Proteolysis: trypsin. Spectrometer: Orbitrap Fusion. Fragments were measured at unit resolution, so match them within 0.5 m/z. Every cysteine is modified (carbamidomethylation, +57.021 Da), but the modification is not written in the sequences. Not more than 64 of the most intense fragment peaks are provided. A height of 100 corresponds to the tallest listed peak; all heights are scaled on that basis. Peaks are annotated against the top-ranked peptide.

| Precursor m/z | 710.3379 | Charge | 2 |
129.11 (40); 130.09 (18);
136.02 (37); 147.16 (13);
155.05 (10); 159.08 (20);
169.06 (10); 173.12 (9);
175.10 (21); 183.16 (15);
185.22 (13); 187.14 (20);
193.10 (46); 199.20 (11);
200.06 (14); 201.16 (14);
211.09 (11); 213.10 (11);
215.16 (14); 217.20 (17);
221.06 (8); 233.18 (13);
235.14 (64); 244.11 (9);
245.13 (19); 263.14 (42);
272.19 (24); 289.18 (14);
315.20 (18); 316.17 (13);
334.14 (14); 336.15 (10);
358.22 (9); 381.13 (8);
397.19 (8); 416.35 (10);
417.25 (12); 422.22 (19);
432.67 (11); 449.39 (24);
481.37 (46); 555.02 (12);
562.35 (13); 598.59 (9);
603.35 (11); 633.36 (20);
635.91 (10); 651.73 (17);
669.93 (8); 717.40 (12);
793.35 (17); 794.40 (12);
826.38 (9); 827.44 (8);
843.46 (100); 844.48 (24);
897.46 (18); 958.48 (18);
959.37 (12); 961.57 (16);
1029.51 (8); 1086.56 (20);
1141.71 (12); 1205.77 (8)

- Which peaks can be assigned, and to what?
  175.10: y1 +R; 562.35: y4 +QQM; 633.36: y5 +A; 843.46: y7 +PI; 422.22: y7 2+; 958.48: y8 +D; 1029.51: y9 +A; 1086.56: y10 +G; 263.14: b2 +DF; 334.14: b3 +A; 289.18: y2-NH3; 417.25: y3-NH3; 245.13: b2-H2O; 235.14: a2; 844.48: y7 isotope; 959.37: y8 isotope

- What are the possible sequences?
  DFAGADPIAQQMR
P(correct): 99%